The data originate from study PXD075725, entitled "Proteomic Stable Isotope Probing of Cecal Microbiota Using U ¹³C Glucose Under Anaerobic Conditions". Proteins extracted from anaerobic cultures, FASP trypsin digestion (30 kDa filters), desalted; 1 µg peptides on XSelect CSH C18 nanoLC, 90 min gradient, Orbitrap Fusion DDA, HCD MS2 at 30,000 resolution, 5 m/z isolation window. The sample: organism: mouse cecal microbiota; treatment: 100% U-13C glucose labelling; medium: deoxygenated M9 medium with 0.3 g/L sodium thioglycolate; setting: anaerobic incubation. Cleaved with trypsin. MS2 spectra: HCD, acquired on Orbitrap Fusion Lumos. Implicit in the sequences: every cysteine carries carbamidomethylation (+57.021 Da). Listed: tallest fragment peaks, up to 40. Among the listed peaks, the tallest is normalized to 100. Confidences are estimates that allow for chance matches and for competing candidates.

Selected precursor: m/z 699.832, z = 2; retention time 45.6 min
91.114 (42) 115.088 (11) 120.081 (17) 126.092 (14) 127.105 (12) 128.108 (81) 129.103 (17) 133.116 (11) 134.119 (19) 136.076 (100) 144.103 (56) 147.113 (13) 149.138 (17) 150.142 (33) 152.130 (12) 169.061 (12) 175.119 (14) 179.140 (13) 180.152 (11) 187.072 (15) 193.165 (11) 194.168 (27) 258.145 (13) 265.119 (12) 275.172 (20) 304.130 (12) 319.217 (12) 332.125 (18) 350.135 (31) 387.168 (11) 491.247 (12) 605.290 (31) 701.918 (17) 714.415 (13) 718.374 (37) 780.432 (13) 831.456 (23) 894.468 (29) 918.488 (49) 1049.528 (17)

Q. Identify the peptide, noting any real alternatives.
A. EGYMSLLNTDQK
Assignment confidence: confident, 99%

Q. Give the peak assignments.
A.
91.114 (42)[none] 115.088 (11)[none] 120.081 (17)[none] 126.092 (14)[none] 127.105 (12)[none] 128.108 (81)[none] 129.103 (17)[y(1)-H2O] 133.116 (11)[none] 134.119 (19)[none] 136.076 (100)[Y immonium] 144.103 (56)[none] 147.113 (13)[y(1)] 149.138 (17)[none] 150.142 (33)[none] 152.130 (12)[none] 169.061 (12)[b(2)-H2O] 175.119 (14)[none] 179.140 (13)[none] 180.152 (11)[none] 187.072 (15)[b(2)] 193.165 (11)[none] 194.168 (27)[none] 258.145 (13)[y(2)-NH3] 265.119 (12)[none] 275.172 (20)[y(2)] 304.130 (12)[none] 319.217 (12)[none] 332.125 (18)[b(3)-H2O] 350.135 (31)[b(3)] 387.168 (11)[none] 491.247 (12)[y(4)] 605.290 (31)[y(5)] 701.918 (17)[none] 714.415 (13)[none] 718.374 (37)[y(6)] 780.432 (13)[none] 831.456 (23)[y(7)] 894.468 (29)[none] 918.488 (49)[y(8)] 1049.528 (17)[y(9)]

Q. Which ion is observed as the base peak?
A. m/z 136.076 is labelled Y immonium, which refers to the immonium ion of tyrosine.

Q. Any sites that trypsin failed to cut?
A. The peptide contains none.